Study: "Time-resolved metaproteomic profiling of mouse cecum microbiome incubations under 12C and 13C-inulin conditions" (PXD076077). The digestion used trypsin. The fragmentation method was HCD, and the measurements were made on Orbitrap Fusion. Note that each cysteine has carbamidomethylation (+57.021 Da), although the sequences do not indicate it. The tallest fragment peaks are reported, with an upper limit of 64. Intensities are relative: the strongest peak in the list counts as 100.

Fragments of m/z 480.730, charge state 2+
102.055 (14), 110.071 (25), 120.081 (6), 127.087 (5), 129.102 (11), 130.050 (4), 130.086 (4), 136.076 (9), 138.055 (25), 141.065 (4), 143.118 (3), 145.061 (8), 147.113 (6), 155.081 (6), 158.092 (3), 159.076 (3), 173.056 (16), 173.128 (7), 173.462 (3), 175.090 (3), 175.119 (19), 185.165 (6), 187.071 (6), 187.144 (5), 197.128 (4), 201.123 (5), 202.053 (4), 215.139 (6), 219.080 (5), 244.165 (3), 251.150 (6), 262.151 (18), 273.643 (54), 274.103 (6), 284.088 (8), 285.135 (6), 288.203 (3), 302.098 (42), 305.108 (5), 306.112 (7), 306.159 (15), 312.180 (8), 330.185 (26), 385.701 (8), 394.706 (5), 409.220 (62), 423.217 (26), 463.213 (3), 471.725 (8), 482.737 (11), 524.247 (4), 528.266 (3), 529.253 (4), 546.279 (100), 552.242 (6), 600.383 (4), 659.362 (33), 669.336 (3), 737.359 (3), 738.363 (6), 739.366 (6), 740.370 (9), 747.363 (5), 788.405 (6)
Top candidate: DGEIHFSR
Estimated confidence: secure
Elemental formula: C41H61N13O14 | Intensity explained: 71% | Bond coverage: 7 of 7 | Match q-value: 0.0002 | Stretches of unproven order: none
Assigned peaks: 102.055 -> immonium E | 110.071 -> immonium H | 120.081 -> immonium F | 145.061 -> a2 | 158.092 -> y1-17 | 159.076 -> GE-28 internal | 173.056 -> b2 | 175.119 -> y1 | 187.071 -> GE internal | 251.150 -> IH internal | 262.151 -> y2 | 273.643 -> y4^2+ | 274.103 -> a3 | 284.088 -> b3-18 | 285.135 -> HF internal | 302.098 -> b3 | 330.185 -> y5^2+ | 385.701 -> y6-18^2+ | 394.706 -> y6^2+ | 409.220 -> y3 | 423.217 -> y7^2+ | 471.725 -> precursor-18^2+ | 524.247 -> a5 | 528.266 -> y4-18 | 529.253 -> y4-17 | 546.279 -> y4 | 552.242 -> b5 | 659.362 -> y5 | 788.405 -> y6